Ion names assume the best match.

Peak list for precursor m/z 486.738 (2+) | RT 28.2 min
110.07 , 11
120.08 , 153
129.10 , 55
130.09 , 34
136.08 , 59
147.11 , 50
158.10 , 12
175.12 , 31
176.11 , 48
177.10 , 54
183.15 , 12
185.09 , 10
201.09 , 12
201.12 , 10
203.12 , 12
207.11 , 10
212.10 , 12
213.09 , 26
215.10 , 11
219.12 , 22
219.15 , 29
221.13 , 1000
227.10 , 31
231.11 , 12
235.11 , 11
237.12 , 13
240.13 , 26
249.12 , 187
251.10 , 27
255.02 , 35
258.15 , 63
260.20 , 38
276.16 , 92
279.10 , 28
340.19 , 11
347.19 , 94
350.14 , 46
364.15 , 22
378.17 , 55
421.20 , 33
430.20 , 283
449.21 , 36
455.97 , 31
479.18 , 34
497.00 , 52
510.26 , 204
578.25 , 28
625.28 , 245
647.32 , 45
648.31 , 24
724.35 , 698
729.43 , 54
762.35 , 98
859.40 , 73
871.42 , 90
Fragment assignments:
* 120.08 = immonium F
* 129.10 = y1-H2O
* 130.09 = y1-NH3
* 136.08 = immonium Y
* 147.11 = y1
* 201.09 = internal AQ[Deamidated]
* 207.11 = internal YA-CO
* 215.10 = internal VD
* 221.13 = a2
* 231.11 = b2-H2O
* 235.11 = internal YA
* 249.12 = b2
* 251.10 = internal DY-CO
* 258.15 = y2-H2O
* 276.16 = y2
* 279.10 = internal DY
* 347.19 = y3
* 350.14 = internal DYA
* 364.15 = internal YAQ[Deamidated]
* 378.17 = internal VDY
* 449.21 = internal VDYA
* 479.18 = internal DYAQ[Deamidated]
* 510.26 = y4
* 625.28 = y5
* 724.35 = y6
* 871.42 = y7
Ranking:
1) TFVDYAQ[Deamidated]K (0.99)
Elemental formula: C45H65N9O15
Cleavages seen: 7 of 7
Protein: Monoacylglycerol lipase ABHD2 (ABHD2, P08910)
Location: 145-152
Protein's organism: Homo sapiens
Measured neutral mass: 971.461 Da

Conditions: Sampled organism(s): Homo sapiens. Proteolysis was carried out with trypsin. Spectra were acquired by HCD fragmentation.